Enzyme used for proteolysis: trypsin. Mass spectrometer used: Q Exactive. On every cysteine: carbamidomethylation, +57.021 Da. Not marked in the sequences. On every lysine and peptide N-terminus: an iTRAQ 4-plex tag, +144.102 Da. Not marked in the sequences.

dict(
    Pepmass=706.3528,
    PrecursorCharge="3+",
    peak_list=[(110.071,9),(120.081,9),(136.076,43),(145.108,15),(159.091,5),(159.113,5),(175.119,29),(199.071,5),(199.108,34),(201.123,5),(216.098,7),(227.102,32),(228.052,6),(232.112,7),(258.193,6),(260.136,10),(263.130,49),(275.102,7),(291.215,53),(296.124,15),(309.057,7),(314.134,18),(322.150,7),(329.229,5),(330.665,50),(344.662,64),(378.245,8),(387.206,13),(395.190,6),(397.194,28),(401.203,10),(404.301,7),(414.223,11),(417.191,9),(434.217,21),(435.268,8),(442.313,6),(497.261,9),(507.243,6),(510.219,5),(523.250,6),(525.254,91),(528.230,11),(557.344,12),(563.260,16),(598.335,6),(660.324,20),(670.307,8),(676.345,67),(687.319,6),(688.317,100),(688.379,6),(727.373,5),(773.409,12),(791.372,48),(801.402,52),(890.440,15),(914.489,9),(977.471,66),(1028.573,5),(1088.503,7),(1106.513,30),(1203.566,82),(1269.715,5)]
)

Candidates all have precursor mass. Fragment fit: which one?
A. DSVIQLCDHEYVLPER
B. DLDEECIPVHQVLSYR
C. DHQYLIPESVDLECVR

C - DHQYLIPESVDLECVR. Looking at matched b and y ions, we get 2 for A, 3 for B and 18 for C.

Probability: 0.99
What each peak is:
mz,ion
110.071,immonium H
136.076,immonium Y
145.108,tag ion
175.119,y1
199.108,internal PE-CO
227.102,internal PE
260.136,b1
263.130,b3++
296.124,internal PES-H2O
314.134,internal PES
344.662,b4++
397.194,b2
401.203,b5++
417.191,y3-NH3
434.217,y3
497.261,a3
507.243,b3-H2O
525.254,b3
528.230,internal PESVD
563.260,y4
660.324,a4
670.307,b4-H2O
676.345,y5
688.317,b4
773.409,a5
791.372,y6
801.402,b5
890.440,y7
914.489,b6
977.471,y8
1088.503,y9-H2O
1106.513,y9
1203.566,y10